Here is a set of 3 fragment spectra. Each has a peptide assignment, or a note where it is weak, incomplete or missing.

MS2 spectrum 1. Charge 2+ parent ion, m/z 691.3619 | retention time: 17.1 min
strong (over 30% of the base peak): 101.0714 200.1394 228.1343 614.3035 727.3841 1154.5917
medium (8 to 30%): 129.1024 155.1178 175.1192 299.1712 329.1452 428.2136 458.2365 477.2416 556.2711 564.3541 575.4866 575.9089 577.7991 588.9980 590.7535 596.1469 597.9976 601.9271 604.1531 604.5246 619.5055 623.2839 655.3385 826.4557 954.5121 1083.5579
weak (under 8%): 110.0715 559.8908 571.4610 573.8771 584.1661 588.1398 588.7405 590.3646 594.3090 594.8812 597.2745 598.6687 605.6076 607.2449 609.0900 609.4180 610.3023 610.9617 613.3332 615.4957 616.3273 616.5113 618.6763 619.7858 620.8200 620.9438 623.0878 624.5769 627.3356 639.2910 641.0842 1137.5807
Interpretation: [+57.0215]-AVAEQVLHSQSR (probable)
Annotation: 175.1192 y1 | 477.2416 y4 | 614.3035 y5 | 727.3841 y6 | 826.4557 y7 | 954.5121 y8 | 1083.5579 y9 | 1154.5917 y10 | 577.7991 y10++ | 627.3356 y11++ | 228.1343 b2 | 299.1712 b3 | 428.2136 b4 | 556.2711 b5 | 655.3385 b6 | 597.2745 y5-NH3 | 101.0714 a1 | 200.1394 a2 | 329.1452 AEQ internal | 110.0715 imm. H

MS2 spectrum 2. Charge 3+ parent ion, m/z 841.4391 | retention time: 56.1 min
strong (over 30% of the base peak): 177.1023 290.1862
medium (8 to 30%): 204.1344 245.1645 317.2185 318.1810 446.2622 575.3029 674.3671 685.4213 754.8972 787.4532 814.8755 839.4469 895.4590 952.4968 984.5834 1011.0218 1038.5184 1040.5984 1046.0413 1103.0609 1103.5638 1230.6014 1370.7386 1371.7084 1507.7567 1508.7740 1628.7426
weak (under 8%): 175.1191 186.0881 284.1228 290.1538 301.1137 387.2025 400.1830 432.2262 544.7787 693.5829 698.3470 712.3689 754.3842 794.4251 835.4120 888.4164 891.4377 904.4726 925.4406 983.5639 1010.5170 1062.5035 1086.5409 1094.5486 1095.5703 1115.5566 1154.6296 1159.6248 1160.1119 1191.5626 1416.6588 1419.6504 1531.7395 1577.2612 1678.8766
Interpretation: [+57.0215]-FLNADVQGIHSENGPVLVEELGK (likely)
Annotation: 204.1344 y2 | 317.2185 y3 | 446.2622 y4 | 575.3029 y5 | 674.3671 y6 | 787.4532 y7 | 983.5639 y9 | 1040.5984 y10 | 1154.6296 y11 | 1370.7386 y13 | 1507.7567 y14 | 754.3842 y14++ | 839.4469 y16++ | 1010.5170 y19++ | 1046.0413 y20++ | 1103.0609 y21++ | 1159.6248 y22++ | 318.1810 b2 | 432.2262 b3 | 1103.5638 b20++ | 1094.5486 b20-H2O++ | 177.1023 a1 | 290.1862 a2 | 186.0881 NA internal | 301.1137 NAD internal | 400.1830 NADV internal

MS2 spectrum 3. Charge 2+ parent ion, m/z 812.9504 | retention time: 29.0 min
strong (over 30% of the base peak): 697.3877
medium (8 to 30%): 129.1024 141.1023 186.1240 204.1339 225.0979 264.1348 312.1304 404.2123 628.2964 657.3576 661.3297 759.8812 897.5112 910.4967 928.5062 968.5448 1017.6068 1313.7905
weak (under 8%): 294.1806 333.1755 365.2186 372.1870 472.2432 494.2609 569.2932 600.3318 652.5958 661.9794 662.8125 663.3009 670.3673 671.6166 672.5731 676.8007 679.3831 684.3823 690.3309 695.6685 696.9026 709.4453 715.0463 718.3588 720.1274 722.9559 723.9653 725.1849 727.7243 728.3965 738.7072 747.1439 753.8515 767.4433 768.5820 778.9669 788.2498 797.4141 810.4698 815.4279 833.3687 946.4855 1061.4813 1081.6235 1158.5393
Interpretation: K[+57.0215]ADTALASIPPVAEGK (possible) or KAD[+57.0215]TALASIPPVAEGK (unlikely) or [+57.0215]-KADTALASIPPVAEGK (unlikely)
The peaks do not settle the modification site.
Annotation (top candidate): 204.1339 y2 | 333.1755 y3 | 404.2123 y4 | 600.3318 y6 | 697.3877 y7 | 810.4698 y8 | 897.5112 y9 | 968.5448 y10 | 1081.6235 y11 | 372.1870 b3 | 657.3576 b6 | 728.3965 b7 | 815.4279 b8 | 928.5062 b9 | 129.1024 y1-H2O | 186.1240 y2-H2O | 679.3831 y7-H2O | 797.4141 b8-H2O | 910.4967 b9-H2O | 294.1806 PPV internal | 365.2186 PPVA internal | 494.2609 PPVAE internal

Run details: The specimen is from Homo sapiens. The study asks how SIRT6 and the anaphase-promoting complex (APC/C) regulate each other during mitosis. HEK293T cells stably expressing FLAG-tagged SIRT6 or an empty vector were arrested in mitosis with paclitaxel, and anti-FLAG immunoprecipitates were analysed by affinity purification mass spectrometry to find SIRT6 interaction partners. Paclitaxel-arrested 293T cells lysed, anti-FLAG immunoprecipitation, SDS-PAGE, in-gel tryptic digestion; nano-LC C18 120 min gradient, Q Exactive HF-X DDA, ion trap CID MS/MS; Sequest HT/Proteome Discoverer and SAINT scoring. Sample details: strain: HEK293T; material: cells; treatment: paclitaxel (mitotic arrest); time: mitosis; medium: DMEM with 10% fetal bovine serum; extract: anti-FLAG immunoprecipitation, in-gel digest. The sample was digested using trypsin. Tandem mass spectra were obtained by HCD.